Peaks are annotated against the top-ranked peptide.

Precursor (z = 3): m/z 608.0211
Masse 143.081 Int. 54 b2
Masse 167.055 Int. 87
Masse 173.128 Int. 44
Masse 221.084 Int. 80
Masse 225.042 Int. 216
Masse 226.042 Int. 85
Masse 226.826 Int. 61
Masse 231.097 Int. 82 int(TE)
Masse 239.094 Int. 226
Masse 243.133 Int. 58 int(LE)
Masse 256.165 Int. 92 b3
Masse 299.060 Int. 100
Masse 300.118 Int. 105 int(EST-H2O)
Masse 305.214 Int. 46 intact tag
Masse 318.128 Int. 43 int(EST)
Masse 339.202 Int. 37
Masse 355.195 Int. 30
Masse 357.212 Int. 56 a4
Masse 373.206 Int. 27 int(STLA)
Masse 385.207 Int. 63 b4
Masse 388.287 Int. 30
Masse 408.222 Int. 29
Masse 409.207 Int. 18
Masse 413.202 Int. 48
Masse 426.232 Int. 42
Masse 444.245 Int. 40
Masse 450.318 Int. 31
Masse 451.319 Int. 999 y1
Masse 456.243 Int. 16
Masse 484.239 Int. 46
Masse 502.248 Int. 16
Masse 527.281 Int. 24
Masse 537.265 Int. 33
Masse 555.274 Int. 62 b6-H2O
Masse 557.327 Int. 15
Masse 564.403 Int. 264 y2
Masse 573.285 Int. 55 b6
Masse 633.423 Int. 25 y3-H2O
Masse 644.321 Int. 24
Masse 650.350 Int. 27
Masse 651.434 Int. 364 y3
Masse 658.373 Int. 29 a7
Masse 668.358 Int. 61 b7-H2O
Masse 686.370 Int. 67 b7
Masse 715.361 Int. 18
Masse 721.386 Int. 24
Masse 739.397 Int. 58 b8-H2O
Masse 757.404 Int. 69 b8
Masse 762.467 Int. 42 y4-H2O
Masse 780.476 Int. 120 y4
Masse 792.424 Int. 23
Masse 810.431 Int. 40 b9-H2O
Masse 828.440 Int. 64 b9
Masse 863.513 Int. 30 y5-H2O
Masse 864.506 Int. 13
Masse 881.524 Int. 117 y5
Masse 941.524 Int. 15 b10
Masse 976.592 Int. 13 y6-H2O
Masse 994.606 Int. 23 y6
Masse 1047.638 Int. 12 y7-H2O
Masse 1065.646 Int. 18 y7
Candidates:
1) AALESTLAAITESLK[+304.2071] | 0.99
Formula: C74[13C]7H141N17[15N]2O27; Calculated mass: 1821.0420 Da; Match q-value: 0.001; Neutral mass: 1821.041 Da

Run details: Protein digestion was performed with trypsin. These spectra were measured on Orbitrap Fusion Lumos.